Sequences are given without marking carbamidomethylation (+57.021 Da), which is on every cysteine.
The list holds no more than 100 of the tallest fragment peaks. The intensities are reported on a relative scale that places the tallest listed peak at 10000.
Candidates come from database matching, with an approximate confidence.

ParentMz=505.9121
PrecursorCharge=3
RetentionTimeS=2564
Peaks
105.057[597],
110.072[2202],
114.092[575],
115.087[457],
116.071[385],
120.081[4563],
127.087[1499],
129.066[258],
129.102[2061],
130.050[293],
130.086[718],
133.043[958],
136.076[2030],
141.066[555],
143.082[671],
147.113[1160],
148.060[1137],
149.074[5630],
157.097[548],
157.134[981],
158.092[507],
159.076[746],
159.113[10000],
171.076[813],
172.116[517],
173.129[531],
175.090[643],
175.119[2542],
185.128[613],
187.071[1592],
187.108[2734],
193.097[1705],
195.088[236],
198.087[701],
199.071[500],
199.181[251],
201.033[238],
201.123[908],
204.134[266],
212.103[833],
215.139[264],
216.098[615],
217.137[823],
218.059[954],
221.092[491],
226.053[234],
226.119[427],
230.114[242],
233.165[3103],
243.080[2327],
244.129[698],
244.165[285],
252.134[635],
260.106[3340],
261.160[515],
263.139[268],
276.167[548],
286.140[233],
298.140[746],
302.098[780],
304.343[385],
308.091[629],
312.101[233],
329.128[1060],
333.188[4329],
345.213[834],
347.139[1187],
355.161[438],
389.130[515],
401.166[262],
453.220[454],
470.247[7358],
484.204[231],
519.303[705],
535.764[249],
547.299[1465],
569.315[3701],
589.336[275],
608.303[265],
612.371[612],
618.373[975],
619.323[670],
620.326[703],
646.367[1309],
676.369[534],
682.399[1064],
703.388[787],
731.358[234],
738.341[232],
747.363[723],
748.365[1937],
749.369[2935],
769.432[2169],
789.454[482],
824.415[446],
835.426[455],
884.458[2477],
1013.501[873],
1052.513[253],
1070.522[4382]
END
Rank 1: MQSVGEDSLVHGTR [99%]
Calculated mass: 1514.7147 Da
Precursor mass error: -0.2 ppm
Intensity explained: 36%
Bonds covered: 12 of 13
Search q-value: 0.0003
Measured neutral mass: 1514.714 Da
Specificity: one end was not made by the enzyme
Stretches of unproven order: M1-Q2
Matched peaks:
imm. H: 110.07
y1-NH3: 158.09
y1: 175.12
SVG-H2O internal: 226.12
b2-NH3: 243.08
SVG internal: 244.13
b2: 260.11
y2: 276.17
VGE internal: 286.14
GED internal: 302.10
b3-H2O: 329.13
y3: 333.19
b3: 347.14
GEDS internal: 389.13
VGED internal: 401.17
y4-NH3: 453.22
y4: 470.25
y10 2+: 535.76
y5: 569.32
y6: 682.40
y7: 769.43
y8: 884.46
y9: 1013.50
y10-H2O: 1052.51
y10: 1070.52

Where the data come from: Peptides were generated by digestion with trypsin. The measurements were made on Q Exactive.